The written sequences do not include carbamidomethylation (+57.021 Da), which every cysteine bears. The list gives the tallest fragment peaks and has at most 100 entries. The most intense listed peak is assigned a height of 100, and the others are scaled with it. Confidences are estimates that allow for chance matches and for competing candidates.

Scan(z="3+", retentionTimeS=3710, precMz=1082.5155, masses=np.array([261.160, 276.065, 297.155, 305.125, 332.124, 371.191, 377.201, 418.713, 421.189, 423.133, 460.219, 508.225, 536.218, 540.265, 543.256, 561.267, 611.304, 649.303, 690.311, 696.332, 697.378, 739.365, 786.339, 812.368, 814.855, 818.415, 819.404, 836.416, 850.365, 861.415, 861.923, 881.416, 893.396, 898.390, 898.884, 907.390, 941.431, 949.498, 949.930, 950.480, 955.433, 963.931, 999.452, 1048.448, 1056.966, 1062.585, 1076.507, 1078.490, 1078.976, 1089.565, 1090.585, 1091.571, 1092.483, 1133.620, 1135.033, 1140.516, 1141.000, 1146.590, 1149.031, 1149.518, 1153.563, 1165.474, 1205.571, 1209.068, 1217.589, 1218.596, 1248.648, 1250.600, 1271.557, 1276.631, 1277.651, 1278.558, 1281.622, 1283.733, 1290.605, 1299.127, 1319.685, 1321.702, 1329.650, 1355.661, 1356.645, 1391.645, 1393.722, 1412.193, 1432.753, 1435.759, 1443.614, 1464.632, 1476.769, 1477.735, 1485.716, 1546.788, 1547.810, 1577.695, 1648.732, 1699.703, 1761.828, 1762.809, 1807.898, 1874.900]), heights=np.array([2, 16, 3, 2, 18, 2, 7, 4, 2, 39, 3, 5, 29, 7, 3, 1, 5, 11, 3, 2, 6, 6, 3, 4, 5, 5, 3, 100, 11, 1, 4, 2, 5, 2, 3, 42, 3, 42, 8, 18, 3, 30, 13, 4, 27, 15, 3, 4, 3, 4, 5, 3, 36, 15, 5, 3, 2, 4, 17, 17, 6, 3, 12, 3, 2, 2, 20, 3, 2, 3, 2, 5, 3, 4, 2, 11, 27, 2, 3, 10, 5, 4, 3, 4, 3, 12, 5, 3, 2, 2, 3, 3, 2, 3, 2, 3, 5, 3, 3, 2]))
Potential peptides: {"DCFIIYQGHHGDQGANIADAILPGAAYTEK": "99%"}
Mods: only the fixed ones | Calculated mass: 3244.5248 Da | Error: -0.0 ppm | Intensity explained: 76% | Backbone bonds with an ion: 22 of 29 | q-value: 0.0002 | Source protein: NADH-ubiquinone oxidoreductase 75 kDa subunit, mitochondrial (PSYICH_LOCUS8781, A0A9P0D0V9) | Residues whose order the peaks leave open: D1-C2, G8-H10, G11-D12, G24-A25, T28-K30
Fragment matches:
836.416 → y8
907.390 → b16²⁺
949.498 → y9
423.133 → b3
1092.483 → b20²⁺
963.931 → b17²⁺
536.218 → b4
1056.966 → b19²⁺
1319.685 → y13
1248.648 → y12
950.480 → y19-H2O²⁺
1149.031 → b21²⁺
276.065 → b2
1062.585 → y10
1133.620 → y11
999.452 → b18²⁺
1205.571 → b22²⁺
850.365 → b15²⁺
1299.127 → y25²⁺
649.303 → b5
1355.661 → y26²⁺
377.201 → y3
540.265 → y4
1153.563 → y23²⁺
739.365 → y7
611.304 → y5
1443.614 → b12
814.855 → b14²⁺
508.225 → a4
1048.448 → b19-NH3²⁺
812.368 → b6
1412.193 → y27²⁺
418.713 → y8²⁺
297.155 → internal PGAA
786.339 → b13²⁺
1209.068 → y24-NH3²⁺
1140.516 → b21-NH3²⁺
460.219 → internal PGAAY
898.884 → b16-NH3²⁺
1076.507 → prec-H2O³⁺
1290.605 → y25-NH3²⁺
261.160 → internal FI
421.189 → internal CFI
1271.557 → b10
898.390 → b16-H2O²⁺
371.191 → internal IADA
1217.589 → y24²⁺
561.267 → internal PGAAYT

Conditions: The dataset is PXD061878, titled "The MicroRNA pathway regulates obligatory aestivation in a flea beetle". The sample was prepared from Psylliodes chrysocephalus. Experimental condition: material: whole body, adult females (pool of 4). enzyme=trypsin. The mass spectrometer used was Q Exactive, with HCD as the fragmentation method.